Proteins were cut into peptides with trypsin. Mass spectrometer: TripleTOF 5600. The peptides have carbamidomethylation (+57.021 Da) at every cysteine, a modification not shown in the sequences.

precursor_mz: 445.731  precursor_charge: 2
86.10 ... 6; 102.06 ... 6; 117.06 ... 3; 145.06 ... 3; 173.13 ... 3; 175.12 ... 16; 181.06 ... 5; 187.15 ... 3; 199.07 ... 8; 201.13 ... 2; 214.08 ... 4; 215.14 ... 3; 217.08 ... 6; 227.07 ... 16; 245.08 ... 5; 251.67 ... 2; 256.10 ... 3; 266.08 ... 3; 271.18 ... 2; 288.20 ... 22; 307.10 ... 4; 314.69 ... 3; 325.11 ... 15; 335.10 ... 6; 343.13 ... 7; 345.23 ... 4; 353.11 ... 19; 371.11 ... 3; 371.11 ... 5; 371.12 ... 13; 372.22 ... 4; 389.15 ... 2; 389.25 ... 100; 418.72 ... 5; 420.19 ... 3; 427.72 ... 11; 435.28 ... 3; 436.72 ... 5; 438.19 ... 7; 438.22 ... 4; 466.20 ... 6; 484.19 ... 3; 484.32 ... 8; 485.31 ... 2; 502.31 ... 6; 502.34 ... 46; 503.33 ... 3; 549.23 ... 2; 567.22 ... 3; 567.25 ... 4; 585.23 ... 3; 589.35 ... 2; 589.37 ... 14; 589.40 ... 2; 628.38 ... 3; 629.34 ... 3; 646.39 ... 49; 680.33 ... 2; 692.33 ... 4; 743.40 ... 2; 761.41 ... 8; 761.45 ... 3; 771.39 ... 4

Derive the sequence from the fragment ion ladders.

The precursor at m/z 445.731 with charge 2+ has a neutral mass of 889.447 Da.

From the C-terminus, the y series, with water plus one proton (19.018) as its origin:
y1 175.12: +156.10 = R
y2 288.20: +113.08 = L/I
y3 389.25: +101.05 = T
y4 502.34: +113.09 = L/I
y5 589.37: +87.03 = S
y6 646.39: +57.02 = G
y7 761.41: +115.02 = D
Difference between MH+ and the last y ion: 129.04 = E

Result: EDGSLTIR, 889.451 Da (calculated). Caveat: nothing in these steps tells L from I.

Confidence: 0.99
Labelled peaks:
389.25 → y3
646.39 → y6
502.34 → y4
288.20 → y2
175.12 → y1
227.07 → b2-H2O
589.37 → y5
371.12 → b4-H2O
484.32 → y4-H2O
761.41 → y7
86.10 → imm. L/I
102.06 → a1
217.08 → a2
436.72 → parent-H2O^2
245.08 → b2
372.22 → y3-NH3
314.69 → y6-H2O^2
628.38 → y6-H2O
484.19 → b5-H2O
215.14 → int LT
145.06 → int GS
485.31 → y4-NH3
271.18 → y2-NH3
251.67 → y4^2
743.40 → y7-H2O